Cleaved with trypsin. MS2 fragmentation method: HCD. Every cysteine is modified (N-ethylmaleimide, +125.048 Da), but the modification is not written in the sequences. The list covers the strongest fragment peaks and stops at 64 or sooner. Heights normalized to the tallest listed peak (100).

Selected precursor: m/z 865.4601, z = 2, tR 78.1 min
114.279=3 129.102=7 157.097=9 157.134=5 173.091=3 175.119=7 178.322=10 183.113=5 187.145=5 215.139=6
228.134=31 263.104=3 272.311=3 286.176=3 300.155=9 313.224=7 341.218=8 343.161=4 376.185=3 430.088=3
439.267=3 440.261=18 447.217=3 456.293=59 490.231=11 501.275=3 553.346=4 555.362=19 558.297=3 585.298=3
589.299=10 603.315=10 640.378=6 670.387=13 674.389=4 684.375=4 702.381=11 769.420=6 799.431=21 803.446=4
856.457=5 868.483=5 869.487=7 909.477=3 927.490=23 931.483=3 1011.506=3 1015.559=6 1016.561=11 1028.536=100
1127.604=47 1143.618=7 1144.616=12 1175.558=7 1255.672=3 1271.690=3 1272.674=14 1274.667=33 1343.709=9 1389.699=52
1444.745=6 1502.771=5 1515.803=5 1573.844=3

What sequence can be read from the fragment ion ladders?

Precursor record: m/z 865.4601 | charge 2+ | neutral mass 1728.906 Da.

y series | from C-terminus | start H2O + H+ (19.018):
y1 175.119: +156.101 = R
y? 456.293: +281.174 = an unread stretch
y? 555.362: +99.069 = V
y? 670.387: +115.025 = D
y? 799.431: +129.044 = E
y? 927.490: +128.059 = Q
y? 1028.536: +101.046 = T
y? 1127.604: +99.068 = V
y? 1274.667: +147.063 = F
y? 1389.699: +115.032 = a mass that would fit D
y? 1502.771: +113.072 = L/I
Delta mass, final y ion to intact peptide (MH+): 227.14 = maybe A + R, or L/I + N, or Q + V; order not shown

b ions, from the N-terminus, starting at a proton (1.007):
b? 157.097: +156.090 = maybe R, or G + V; order not shown
b? 228.134: +71.037 = A
b? 341.218: +113.084 = L/I
b? 603.315: +262.097 = maybe D + F, or M + M; order not shown
b? 702.381: +99.066 = V
b? 931.483: +229.102 = maybe Q + T; order not shown
b? 1175.558: +244.075 = maybe D + E, or M(+15.99) + P; order not shown

Result: [156.090 Da]AL[115.032 Da]FVTQEDV[281.174 Da]R, incomplete where a mass is shown. Mass does not tell L from I, so L stands for either.

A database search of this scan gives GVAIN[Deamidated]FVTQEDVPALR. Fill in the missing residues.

The gap of 156.090 is GV, calculated 156.090.
The gap of 115.032 is N[Deamidated], calculated 115.027.
The gap of 281.174 is PAL, calculated 281.174.
The whole peptide comes to 1728.905 Da, against 1728.906 measured.

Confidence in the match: very high, 99%
Explained peaks:
129.10,a2
157.10,b2
175.12,y1
228.13,b3
263.10,internal N[Deamidated]F
300.16,internal AIN[Deamidated]
313.22,a4
341.22,b4
376.19,internal IN[Deamidated]F
439.27,y4-NH3
456.29,y4
555.36,y5
585.30,b6-H2O
603.32,b6
670.39,y6
674.39,a7
684.38,b7-H2O
702.38,b7
799.43,y7
856.46,precursor-H2O++
909.48,y8-H2O
927.49,y8
931.48,b9
1011.51,y9-NH3
1028.54,y9
1127.60,y10
1175.56,b11
1274.67,y11
1389.70,y12
1502.77,y13